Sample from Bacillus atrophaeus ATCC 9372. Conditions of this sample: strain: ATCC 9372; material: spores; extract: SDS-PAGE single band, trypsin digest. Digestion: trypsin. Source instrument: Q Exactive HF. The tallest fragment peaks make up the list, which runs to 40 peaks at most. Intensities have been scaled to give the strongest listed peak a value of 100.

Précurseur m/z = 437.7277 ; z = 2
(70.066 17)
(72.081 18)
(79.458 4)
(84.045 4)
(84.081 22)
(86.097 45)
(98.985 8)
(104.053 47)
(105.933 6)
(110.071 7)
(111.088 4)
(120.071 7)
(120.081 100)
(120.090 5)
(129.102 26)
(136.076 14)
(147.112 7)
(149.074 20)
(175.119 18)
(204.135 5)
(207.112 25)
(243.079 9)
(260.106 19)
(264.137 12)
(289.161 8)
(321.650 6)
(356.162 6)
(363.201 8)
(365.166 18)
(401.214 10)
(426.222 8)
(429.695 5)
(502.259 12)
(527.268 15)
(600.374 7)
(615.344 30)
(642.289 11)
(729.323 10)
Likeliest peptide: MQITPER, secure
Modifications: none
Bond coverage: 4 of 6
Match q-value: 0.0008
Protein: Pyrrolidone-carboxylate peptidase (pcp, A0ABM5M421)
Organism: Bacillus atrophaeus
Neutral mass: 873.441 Da
Order not shown by the fragments: M1-Q2, P5-E6
Peak identities: 104.053 -> immonium M, 86.097 -> immonium L/I, 615.344 -> y5, 260.106 -> b2, 175.119 -> y1, 70.066 -> immonium P, 502.259 -> y4, 401.214 -> y3, 243.079 -> b2-NH3, 363.201 -> y6-H2O++, 356.162 -> b3-NH3, 84.045 -> immonium E-H2O